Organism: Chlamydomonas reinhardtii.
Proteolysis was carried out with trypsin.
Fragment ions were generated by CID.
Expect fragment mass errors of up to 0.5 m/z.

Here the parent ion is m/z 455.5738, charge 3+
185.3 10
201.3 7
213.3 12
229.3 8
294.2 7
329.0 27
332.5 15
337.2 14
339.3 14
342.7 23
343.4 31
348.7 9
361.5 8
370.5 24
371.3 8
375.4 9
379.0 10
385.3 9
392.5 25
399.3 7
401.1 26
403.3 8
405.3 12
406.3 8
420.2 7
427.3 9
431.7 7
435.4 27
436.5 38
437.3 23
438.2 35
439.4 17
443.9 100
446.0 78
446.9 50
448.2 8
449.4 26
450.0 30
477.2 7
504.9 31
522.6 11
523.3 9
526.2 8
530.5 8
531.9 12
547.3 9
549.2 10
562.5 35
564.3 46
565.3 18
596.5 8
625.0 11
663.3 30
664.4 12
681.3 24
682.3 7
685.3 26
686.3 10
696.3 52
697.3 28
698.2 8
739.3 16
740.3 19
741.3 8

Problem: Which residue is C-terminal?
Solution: R, that is, arginine.

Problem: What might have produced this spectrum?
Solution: QLDHAHVEFLR
Confidence in the match: secure

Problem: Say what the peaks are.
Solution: 332.5 y5++; 401.1 y6++ or b7++; 435.4 y3; 436.5 y7++; 450.0 p-H2O+++; 477.2 b4-NH3; 504.9 y8++; 547.3 y4-NH3 or b5-H2O; 562.5 y9++; 564.3 y4; 663.3 y5; 664.4 y5 M+1

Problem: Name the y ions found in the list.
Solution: y3, y4, y5, y7, y8 and y9.

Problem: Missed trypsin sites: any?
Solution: There are none.

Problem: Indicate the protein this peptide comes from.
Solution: Phospho-2-dehydro-3-deoxyheptonate aldolase (CHLRE_17g726750v5, A8J6Q7), residues 318 to 328.